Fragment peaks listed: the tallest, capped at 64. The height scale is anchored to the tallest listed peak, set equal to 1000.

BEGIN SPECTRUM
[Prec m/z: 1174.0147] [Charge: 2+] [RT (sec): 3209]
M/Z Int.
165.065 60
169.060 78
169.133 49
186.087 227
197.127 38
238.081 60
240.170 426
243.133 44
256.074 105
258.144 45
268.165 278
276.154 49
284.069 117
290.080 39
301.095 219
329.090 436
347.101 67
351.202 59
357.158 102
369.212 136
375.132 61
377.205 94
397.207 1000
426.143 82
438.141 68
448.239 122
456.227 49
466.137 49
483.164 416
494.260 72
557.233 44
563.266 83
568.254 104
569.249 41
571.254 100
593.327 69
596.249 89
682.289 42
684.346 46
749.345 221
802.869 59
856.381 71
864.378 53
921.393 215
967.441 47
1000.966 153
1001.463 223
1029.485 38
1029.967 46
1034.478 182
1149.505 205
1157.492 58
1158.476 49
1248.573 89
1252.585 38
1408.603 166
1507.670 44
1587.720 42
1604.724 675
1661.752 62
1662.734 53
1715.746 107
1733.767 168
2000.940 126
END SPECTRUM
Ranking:
* E(cam)C(cam)PGIEPVC(cam)VDLGDWDATEK: 0.75
* (cam)-EC(cam)PGIEPVC(cam)VDLGDWDATEK: 0.15
Too few site-determining ions to place the modification firmly.
Peaks accounted for for the leading candidate:
ion	m/z
int. PGIE	397.207
y14	1604.724
b2-H2O	329.090
b4-H2O	483.164
int. PGI	268.165
y18^2+ isotope	1001.463
y6	749.345
y8	921.393
y10	1149.505
y9	1034.478
y15	1733.767
y12	1408.603
y18^2+	1000.966
y18	2000.940
y4	448.239
y15-H2O	1715.746
int. PVC(cam)	357.158
int. PVC(cam)VD	571.254
y3	377.205
b5-H2O	596.249
y11	1248.573
y5	563.266
b3-H2O	426.143
int. PGIEP	494.260
int. PGIEPV	593.327
b2	347.101
int. C(cam)VD	375.132
y14^2+	802.869
y7	864.378
y2	276.154
int. PVC(cam)V	456.227
int. PV-CO	169.133
y2-H2O	258.144
y13	1507.670
int. IE	243.133
int. PV	197.127

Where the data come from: Experimental condition: genotype: wild type; material: lung. Enzymatic digestion was performed using trypsin. Spectra were acquired by HCD fragmentation.